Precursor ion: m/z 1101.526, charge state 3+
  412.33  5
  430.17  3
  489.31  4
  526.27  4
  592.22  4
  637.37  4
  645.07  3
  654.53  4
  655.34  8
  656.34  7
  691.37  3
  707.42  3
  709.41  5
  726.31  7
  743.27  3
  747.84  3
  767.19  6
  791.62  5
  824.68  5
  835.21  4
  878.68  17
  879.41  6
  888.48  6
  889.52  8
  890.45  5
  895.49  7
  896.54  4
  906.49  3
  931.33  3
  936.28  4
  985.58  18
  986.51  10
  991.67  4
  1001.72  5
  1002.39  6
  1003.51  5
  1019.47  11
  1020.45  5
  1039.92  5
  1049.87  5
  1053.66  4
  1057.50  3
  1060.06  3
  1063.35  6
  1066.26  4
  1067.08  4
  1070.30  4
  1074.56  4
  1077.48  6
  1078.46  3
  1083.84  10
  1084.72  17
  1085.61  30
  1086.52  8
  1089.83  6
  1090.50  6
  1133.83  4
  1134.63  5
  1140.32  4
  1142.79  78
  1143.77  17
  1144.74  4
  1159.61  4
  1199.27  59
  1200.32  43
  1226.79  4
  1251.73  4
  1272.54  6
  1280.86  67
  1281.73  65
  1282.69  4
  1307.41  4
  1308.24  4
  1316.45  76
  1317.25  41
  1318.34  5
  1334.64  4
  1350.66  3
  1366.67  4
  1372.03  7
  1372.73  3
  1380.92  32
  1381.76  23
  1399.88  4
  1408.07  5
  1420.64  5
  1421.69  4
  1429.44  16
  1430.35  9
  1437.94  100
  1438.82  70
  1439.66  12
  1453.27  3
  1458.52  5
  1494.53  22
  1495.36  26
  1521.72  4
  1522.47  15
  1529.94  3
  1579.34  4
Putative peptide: GSGNINEAYIDAQTLSSSGSVENIKYDLDNK
Probability correct: 99%
Modifications: none
Elemental formula: C139H220N38O55
Theoretical neutral mass: 3301.5586 Da
Taxon: Magallana gigas
Residues whose order the peaks leave open: G1-N6, A12-Q13, T14-L15, S16-S20, E22-I24, K25-D27, L28-D29, N30-K31
Interpreted peaks:
- y4, 489.31
- y7, 895.49
- y10, 1251.73
- y11, 1350.66
- y16++, 878.68
- y18++, 985.58
- y21++, 1142.79
- y22++, 1199.27
- y23++, 1280.86
- y24++, 1316.45
- y25++, 1380.92
- b8, 743.27
- b9, 906.49
- b10, 1019.47
- b11, 1134.63
- b29++, 1521.72
- b8-NH3, 726.31
- y26++ or y12, 1437.94
- y27++ or y13, 1494.53
- y7 iso1, 896.54
- b10 iso1, 1020.45

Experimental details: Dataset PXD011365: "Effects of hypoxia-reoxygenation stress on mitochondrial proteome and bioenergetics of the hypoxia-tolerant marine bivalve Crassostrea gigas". The sample comes from Magallana gigas. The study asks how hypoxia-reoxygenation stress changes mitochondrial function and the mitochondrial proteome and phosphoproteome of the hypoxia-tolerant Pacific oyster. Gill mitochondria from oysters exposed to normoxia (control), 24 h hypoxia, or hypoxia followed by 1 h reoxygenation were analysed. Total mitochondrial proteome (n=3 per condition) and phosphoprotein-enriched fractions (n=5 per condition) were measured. Sample conditions: material: gill mitochondria; extract: phosphoprotein-enriched mitochondrial proteins. The proteins had been digested by trypsin. Fragmentation: CID. MS2 resolution: low (0.5 m/z tolerance).